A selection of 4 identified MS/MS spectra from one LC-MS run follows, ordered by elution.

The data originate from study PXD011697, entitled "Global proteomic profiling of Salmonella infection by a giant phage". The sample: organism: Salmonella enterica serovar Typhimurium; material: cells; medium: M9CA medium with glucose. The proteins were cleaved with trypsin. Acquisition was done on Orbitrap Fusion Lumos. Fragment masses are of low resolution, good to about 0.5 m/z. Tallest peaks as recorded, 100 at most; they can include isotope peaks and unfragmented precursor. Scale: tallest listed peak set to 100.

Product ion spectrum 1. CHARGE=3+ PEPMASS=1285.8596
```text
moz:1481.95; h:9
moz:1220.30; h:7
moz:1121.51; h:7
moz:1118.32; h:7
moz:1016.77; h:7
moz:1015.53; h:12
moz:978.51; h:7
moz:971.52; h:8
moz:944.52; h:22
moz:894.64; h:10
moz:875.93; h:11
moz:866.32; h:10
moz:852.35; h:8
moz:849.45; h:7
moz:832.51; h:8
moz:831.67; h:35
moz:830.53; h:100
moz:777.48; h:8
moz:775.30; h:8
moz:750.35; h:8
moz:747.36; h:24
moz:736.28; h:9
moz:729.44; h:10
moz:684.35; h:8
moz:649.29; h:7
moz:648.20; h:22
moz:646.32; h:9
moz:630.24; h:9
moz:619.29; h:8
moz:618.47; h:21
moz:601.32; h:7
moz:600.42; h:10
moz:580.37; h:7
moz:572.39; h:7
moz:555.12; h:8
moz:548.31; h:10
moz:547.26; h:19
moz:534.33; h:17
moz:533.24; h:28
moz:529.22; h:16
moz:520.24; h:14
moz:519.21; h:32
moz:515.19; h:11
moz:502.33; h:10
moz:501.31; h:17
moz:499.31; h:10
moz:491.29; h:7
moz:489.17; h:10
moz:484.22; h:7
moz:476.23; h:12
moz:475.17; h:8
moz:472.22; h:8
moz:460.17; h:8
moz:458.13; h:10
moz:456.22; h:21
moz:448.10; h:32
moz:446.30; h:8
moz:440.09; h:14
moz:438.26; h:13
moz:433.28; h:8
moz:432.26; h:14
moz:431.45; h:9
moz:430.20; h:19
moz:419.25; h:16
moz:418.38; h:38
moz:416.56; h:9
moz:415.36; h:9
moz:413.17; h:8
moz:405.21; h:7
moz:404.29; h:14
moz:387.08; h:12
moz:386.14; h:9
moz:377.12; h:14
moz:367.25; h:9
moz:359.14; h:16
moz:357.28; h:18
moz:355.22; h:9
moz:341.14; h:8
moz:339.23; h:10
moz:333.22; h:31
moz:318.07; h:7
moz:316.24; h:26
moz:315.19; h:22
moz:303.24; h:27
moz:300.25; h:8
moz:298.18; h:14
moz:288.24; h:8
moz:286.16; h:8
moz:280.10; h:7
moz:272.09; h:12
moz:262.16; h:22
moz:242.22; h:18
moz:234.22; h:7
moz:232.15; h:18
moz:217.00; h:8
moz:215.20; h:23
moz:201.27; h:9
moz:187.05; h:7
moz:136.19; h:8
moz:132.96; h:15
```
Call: VDTC[+57.0215]AAEFATDTAYM[+15.9949]YSTYEDEC[+57.0215]EANPSIDRDK at M+1 (0.98)
Chemical formula: C160H236N40O65S3
Theoretical neutral mass: 3853.5553 Da
Cleavages seen: 15 of 32
Precursor neutral mass: 3854.557 Da (M+1 peak)
Labelled peaks: 262.16 (y2) | 418.38 (y3) | 533.24 (y4) | 646.32 (y5) | 367.25 (y6(2+)) | 830.53 (y7) | 944.52 (y8) | 971.52 (y16(2+)) | 648.20 (y16(3+)) | 215.20 (b2) | 316.24 (b3) | 476.23 (b4) | 547.26 (b5) | 618.47 (b6) | 747.36 (b7) | 448.10 (b8(2+)) | 298.18 (b3-H2O) | 529.22 (b5-H2O) | 729.44 (b7-H2O) | 288.24 (a3) | 519.21 (a5) | 136.19 (Y immonium) | 619.29 (b6 iso1) | 831.67 (y7 iso1)

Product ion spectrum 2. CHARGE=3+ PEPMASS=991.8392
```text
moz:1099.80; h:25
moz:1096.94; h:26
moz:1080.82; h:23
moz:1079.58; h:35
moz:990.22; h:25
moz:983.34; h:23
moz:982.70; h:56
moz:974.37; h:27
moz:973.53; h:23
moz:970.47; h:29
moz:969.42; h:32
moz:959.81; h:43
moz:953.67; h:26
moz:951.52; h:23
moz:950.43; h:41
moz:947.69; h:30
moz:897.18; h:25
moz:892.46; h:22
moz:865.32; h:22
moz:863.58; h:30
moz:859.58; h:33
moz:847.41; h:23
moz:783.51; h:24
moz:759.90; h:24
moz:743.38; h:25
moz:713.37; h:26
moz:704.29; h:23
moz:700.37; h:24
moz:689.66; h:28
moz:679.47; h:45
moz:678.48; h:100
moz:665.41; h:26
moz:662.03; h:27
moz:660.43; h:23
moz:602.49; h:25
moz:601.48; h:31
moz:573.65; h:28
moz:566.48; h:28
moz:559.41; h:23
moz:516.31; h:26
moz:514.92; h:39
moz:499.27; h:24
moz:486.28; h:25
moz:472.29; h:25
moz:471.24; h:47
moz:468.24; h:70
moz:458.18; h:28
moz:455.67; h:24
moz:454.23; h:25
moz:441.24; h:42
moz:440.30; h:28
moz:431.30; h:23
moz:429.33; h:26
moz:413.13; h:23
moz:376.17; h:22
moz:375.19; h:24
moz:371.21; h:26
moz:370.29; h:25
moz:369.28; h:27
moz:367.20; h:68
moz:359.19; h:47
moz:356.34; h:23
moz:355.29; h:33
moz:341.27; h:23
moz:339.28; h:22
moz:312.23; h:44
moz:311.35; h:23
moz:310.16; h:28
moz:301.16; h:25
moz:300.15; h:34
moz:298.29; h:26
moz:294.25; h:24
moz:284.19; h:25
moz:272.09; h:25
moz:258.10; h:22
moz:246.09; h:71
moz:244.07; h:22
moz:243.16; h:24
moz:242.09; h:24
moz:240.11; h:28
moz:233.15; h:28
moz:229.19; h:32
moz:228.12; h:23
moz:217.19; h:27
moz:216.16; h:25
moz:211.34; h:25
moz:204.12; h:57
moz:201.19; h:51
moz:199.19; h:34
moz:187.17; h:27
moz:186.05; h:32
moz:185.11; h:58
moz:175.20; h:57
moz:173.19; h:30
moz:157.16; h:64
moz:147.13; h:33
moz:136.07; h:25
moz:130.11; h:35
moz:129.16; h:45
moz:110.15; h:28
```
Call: AIIGVM[+15.9949]VESHLVEGNQSLESGQPLTYGK at M+1 (0.99)
Chemical formula: C129H210N34O44S
Theoretical neutral mass: 2971.4961 Da
Cleavages seen: 16 of 27
Precursor neutral mass: 2972.496 Da (M+1 peak)
Labelled peaks: 147.13 (y1) | 204.12 (y2) | 367.20 (y3) | 468.24 (y4) | 678.48 (y6) | 863.58 (y8) | 950.43 (y9) | 1079.58 (y10) | 185.11 (b2) | 298.29 (b3) | 355.29 (b4) | 454.23 (b5) | 601.48 (b6) | 700.37 (b7) | 783.51 (b15(2+)) | 847.41 (b16(2+)) | 947.69 (b18(2+)) | 129.16 (y1-H2O) | 157.16 (a2) | 110.15 (H immonium) | 136.07 (Y immonium) | 679.47 (y6 iso1) | 951.52 (y9 iso1)

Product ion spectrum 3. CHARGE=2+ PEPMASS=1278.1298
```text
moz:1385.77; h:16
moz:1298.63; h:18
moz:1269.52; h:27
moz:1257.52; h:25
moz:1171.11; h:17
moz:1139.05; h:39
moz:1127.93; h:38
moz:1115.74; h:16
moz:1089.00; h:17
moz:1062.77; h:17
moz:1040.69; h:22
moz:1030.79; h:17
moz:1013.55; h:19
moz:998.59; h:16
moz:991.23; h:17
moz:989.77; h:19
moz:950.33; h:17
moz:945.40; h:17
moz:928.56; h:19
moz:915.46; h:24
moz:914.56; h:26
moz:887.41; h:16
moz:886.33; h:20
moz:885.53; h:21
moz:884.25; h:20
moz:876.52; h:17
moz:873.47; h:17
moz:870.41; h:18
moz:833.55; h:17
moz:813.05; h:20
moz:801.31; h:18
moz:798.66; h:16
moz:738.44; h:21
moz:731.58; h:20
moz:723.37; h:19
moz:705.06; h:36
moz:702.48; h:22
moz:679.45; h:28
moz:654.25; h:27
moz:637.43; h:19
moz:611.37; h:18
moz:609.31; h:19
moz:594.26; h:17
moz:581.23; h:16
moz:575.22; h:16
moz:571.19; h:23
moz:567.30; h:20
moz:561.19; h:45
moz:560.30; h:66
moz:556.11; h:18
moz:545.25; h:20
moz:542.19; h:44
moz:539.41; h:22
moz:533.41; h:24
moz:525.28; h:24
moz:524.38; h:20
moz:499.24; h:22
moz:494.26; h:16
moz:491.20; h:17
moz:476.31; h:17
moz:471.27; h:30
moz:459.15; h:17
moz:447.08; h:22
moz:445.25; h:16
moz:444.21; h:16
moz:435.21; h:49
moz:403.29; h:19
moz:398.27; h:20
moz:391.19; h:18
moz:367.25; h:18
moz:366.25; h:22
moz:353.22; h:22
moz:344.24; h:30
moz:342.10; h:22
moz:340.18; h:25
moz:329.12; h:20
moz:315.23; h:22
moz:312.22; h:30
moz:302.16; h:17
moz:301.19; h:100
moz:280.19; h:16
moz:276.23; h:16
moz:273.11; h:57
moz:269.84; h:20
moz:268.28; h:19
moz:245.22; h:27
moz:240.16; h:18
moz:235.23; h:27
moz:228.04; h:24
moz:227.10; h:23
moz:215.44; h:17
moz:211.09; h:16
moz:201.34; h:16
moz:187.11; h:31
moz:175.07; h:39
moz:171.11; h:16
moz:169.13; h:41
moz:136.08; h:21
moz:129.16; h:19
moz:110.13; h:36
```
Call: HYTGTPVEHFQPFVLFTNYTR at M+1 (0.99)
Chemical formula: C121H168N30O32
Theoretical neutral mass: 2553.2441 Da
Cleavages seen: 12 of 20
Precursor neutral mass: 2554.245 Da (M+1 peak)
Labelled peaks: 175.07 (y1) | 276.23 (y2) | 654.25 (y5) | 801.31 (y6) | 914.56 (y7) | 1013.55 (y8) | 1257.52 (y10) | 1385.77 (y11) | 1127.93 (y19(2+)) | 301.19 (b2) | 459.15 (b4) | 560.30 (b5) | 885.53 (b8) | 542.19 (b5-H2O) | 738.44 (b7-H2O) | 273.11 (a2) | 136.08 (Y immonium)

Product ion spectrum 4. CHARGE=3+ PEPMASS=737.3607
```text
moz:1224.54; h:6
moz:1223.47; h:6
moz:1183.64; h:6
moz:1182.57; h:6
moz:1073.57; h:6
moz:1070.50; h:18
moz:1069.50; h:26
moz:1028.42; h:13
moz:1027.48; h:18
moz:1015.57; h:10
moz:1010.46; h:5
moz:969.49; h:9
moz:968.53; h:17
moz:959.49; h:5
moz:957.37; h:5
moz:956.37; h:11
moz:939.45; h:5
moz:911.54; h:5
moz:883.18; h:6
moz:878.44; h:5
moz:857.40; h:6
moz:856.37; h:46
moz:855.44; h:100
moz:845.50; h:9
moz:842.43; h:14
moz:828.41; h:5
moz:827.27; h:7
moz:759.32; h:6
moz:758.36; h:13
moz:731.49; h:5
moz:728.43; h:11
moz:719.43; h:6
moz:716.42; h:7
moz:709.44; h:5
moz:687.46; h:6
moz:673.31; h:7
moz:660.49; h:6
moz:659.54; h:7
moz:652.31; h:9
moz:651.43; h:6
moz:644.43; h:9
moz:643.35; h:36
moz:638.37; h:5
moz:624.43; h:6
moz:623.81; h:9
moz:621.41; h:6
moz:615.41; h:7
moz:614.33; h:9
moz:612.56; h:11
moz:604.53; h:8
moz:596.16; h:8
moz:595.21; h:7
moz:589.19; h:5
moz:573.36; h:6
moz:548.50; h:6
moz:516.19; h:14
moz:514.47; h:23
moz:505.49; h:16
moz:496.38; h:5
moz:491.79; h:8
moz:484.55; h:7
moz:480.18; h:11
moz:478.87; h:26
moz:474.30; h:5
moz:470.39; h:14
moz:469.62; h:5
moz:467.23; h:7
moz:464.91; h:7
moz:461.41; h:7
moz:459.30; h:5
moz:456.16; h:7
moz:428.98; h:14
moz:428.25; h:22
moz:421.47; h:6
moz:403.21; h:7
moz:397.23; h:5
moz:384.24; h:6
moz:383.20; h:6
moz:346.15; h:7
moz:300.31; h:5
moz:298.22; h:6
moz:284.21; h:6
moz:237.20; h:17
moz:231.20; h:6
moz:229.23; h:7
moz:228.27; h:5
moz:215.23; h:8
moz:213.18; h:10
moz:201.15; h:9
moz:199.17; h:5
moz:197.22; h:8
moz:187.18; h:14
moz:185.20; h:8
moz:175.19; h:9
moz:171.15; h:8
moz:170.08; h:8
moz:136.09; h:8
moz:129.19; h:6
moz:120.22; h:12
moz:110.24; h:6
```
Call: VHTEFNNNALTLPDYFTGR at M+1 (0.99)
Chemical formula: C99H145N27O31
Theoretical neutral mass: 2208.0600 Da
Cleavages seen: 15 of 18
Precursor neutral mass: 2209.060 Da (M+1 peak)
Labelled peaks: 175.19 (y1) | 480.18 (y4) | 643.35 (y5) | 758.36 (y6) | 855.44 (y7) | 428.25 (y7(2+)) | 968.53 (y8) | 1069.50 (y9) | 1182.57 (y10) | 237.20 (b2) | 170.08 (b3(2+)) | 467.23 (b4) | 614.33 (b5) | 728.43 (b6) | 842.43 (b7) | 956.37 (b8) | 478.87 (b8(2+)) | 1027.48 (b9) | 514.47 (b9(2+)) | 621.41 (b11(2+)) | 505.49 (b9-H2O(2+)) | 612.56 (b11-H2O(2+)) | 120.22 (F immonium) | 136.09 (Y immonium) | 644.43 (y5 iso1) | 759.32 (y6 iso1) | 856.37 (y7 iso1) | 957.37 (b8 iso1) | 969.49 (y8 iso1) | 1028.42 (b9 iso1) | 1070.50 (y9 iso1)